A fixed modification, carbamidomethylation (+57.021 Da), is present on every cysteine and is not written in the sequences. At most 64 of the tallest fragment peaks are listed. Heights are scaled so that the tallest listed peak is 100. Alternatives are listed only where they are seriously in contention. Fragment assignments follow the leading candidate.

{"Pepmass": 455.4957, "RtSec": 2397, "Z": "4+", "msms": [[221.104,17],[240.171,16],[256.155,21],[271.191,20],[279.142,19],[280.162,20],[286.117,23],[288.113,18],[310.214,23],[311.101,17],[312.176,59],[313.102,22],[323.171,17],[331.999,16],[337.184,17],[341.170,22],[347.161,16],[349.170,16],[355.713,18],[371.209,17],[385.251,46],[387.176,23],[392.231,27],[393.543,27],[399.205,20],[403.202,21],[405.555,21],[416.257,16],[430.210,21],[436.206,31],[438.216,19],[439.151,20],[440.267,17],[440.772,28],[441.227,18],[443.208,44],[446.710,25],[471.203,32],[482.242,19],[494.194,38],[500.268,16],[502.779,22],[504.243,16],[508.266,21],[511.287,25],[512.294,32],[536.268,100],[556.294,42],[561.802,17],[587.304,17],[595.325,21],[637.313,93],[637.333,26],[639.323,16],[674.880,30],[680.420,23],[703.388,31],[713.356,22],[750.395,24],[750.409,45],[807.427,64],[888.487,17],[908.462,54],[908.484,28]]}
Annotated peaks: 312.176 y2 +HR, 536.268 y4 +SH, 637.313 y5 +T, 750.395 y6 +L, 807.427 y7 +G, 908.462 y8 +T, 511.287 y9++ +L, 561.802 y10++ +T, 674.880 y12++ +LL, 703.388 y13++ +G, 471.203 b6, 443.208 a6, 399.205 internal PMGL
Top hit: GGAPMGLLTLTGLTSHHR, probability 99%
Formula: C78H131N25O23S; Calculated monoisotopic mass: 1817.9570 Da; Explained intensity: 34%; Cleavages seen: 10 of 17; Organism: Caulobacter vibrioides; Residues whose order the peaks leave open: G1-M5, S15-H16, H17-R18

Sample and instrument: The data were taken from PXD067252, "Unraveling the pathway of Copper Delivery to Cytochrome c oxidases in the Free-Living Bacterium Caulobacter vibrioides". The specimen is from Caulobacter vibrioides NA1000. The digest was prepared with trypsin. MS used: timsTOF Pro.